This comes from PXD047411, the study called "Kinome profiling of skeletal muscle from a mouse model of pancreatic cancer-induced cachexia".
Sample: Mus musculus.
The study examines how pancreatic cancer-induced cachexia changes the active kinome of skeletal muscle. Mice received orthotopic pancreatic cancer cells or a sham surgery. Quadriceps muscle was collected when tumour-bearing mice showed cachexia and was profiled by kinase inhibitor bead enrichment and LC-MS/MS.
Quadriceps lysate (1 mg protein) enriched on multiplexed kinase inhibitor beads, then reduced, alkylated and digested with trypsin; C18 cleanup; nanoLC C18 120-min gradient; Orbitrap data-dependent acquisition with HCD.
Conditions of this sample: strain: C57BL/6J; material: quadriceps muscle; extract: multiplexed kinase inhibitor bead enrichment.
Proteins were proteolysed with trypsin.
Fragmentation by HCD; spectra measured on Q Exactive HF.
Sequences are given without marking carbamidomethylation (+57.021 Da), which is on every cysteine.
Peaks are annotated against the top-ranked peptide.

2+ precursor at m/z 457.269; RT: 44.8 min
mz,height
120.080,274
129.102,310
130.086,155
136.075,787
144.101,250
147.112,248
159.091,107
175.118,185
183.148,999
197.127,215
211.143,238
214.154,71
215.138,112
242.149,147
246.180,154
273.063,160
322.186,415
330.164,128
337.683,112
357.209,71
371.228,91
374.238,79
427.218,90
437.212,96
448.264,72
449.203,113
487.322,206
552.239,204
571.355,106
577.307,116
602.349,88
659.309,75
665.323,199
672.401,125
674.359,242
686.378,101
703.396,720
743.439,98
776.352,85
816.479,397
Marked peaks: 147.112: y1 +K, 246.180: y2 +V, 374.238: y3 +Q, 487.322: y4 +L, 602.349: y5 +D, 703.396: y6 +T, 816.479: y7 +L, 211.143: b2 +PL, 427.218: b4 +TD, 129.102: y1-H2O, 130.086: y1-NH3, 357.209: y3-NH3, 183.148: a2, 448.264: precursor-H2O++, 197.127: internal LT-H2O, 214.154: internal LQ-CO, 215.138: internal LT, 242.149: internal LQ, 330.164: internal LTD
Peptide call: PLTDLQVK, probability 0.99
Modifications: none | Theoretical neutral mass: 912.5280 Da | Matched intensity: 53% | Cleavages seen: 7 of 7 | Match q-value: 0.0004 | Protein: Titin (Ttn, A2ASS6) | Taxon: Mus musculus | Neutral mass: 912.523 Da